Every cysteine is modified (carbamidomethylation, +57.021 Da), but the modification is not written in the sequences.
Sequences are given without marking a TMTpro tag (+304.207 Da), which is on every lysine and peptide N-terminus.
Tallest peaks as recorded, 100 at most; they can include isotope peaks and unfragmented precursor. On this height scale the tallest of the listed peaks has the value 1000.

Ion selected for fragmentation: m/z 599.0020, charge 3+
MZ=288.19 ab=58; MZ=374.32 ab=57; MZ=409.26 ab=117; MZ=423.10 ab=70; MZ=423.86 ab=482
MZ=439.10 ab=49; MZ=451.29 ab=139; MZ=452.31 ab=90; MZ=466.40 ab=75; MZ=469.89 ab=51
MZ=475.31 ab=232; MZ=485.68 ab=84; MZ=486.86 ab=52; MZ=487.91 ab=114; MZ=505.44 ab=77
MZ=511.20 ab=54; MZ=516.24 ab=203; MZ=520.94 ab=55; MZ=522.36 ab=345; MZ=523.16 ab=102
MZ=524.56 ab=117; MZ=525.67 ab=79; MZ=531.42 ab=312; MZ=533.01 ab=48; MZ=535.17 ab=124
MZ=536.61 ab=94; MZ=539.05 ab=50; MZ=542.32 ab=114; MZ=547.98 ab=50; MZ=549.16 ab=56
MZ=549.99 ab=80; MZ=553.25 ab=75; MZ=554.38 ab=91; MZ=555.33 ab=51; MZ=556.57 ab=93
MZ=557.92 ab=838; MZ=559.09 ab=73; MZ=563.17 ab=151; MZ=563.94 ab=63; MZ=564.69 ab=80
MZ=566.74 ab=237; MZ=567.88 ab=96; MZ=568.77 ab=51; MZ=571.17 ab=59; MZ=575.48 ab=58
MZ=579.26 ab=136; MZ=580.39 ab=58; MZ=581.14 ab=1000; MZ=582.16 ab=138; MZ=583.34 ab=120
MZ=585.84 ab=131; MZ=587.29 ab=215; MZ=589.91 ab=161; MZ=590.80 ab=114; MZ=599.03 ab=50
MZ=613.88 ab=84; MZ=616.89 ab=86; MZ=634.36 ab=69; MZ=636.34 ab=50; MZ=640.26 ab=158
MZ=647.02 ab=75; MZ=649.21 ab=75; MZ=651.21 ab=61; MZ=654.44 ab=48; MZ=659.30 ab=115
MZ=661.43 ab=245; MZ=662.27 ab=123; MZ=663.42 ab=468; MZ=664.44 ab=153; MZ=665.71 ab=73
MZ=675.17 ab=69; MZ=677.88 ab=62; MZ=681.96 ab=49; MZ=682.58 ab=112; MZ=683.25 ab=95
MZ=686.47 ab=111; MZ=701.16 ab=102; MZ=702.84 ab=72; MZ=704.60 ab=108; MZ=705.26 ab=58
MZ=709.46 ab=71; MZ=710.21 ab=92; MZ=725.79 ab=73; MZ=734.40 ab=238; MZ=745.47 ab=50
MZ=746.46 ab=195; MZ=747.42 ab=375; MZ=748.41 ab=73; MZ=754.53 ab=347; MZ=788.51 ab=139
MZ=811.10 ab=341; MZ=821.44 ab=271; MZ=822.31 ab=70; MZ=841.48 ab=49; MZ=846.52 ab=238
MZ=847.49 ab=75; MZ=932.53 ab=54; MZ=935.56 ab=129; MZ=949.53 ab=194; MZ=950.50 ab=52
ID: DVDLVQSAFEVLR
ID confidence: 99%
Theoretical neutral mass: 1793.9848 Da
Bonds covered: 9 of 12
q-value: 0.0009
Measured neutral mass: 1793.984 Da
Order taken from the database: D1-D3, E10-V11
Annotation:
288.19 y2
516.24 y4
663.42 y5
734.40 y6
821.44 y7
949.53 y8
475.31 y8 2+
581.14 y10 2+
634.36 b3
747.42 b4
846.52 b5
423.86 b5 2+
487.91 b6 2+
531.42 b7 2+
566.74 b8 2+
640.26 b9 2+
754.53 b11 2+
811.10 b12 2+
522.36 b7-H2O 2+
557.92 b8-H2O 2+
664.44 y5 M+1
748.41 b4 M+1
822.31 y7 M+1
847.49 b5 M+1
950.50 y8 M+1

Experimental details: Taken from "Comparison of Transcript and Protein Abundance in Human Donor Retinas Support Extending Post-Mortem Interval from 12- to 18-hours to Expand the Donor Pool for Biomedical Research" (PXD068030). Organism(s): Homo sapiens. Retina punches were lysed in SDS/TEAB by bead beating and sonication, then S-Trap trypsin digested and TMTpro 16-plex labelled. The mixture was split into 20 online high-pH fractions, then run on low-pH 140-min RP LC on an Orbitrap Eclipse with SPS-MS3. Recorded for this sample: material: retina (macular punch inferior to fovea); mixed in multiplex: post-mortem interval 12 h and 18 h, 7 donors; fraction: high pH fraction 28% acetonitrile. enzyme=trypsin. How were the spectra acquired? On Orbitrap Eclipse, using CID. Fragment masses are of low resolution, good to about 0.5 m/z.